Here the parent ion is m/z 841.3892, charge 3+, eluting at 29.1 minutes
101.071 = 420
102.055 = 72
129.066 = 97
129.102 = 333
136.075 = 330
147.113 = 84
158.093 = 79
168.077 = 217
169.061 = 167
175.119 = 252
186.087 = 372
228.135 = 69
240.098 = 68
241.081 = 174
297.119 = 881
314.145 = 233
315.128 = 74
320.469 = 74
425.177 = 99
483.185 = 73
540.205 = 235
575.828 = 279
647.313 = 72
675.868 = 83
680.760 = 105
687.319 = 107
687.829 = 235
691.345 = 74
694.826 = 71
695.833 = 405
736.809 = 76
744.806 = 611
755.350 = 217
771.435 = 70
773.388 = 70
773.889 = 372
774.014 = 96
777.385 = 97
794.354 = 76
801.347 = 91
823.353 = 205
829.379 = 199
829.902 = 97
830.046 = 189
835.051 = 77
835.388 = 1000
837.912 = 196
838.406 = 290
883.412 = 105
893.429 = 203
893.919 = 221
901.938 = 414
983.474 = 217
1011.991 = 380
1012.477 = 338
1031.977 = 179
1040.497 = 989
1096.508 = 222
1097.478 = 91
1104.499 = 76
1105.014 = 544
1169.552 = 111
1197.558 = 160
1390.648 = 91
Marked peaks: 175.119 y1 +R; 755.350 y7; 883.412 y8 +Q; 647.313 y12²⁺; 1390.648 y13 +P; 695.833 y13²⁺; 773.889 y14²⁺ +R; 837.912 y15²⁺ +Q; 901.938 y16²⁺ +Q; 983.474 y17²⁺ +Y; 1011.991 y18²⁺ +G; 1040.497 y19²⁺ +G; 1105.014 y20²⁺ +E; 1197.558 y22²⁺ +GQ; 186.087 b2 +QG; 314.145 b3 +Q; 687.319 y13-NH3²⁺; 893.429 y16-NH3²⁺; 1031.977 y19-NH3²⁺; 1096.508 y20-NH3²⁺; 168.077 b2-H2O; 169.061 b2-NH3; 297.119 b3-NH3; 425.177 b4-H2O; 483.185 b5-NH3; 540.205 b6-NH3; 101.071 a1; 158.093 a2; 835.388 prec-H2O³⁺; 315.128 GQE internal; 102.055 imm(E); 136.075 imm(Y)
Assignment: QGQEGGYQQRPPGQQQGGH[+15.9949]QQGR
Conf.: 0.65
Measured neutral mass: 2521.146 Da

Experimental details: The biological material was derived from Drosophila melanogaster. The digesting enzyme was trypsin. The spectra come from Q Exactive, and fragmentation was by HCD.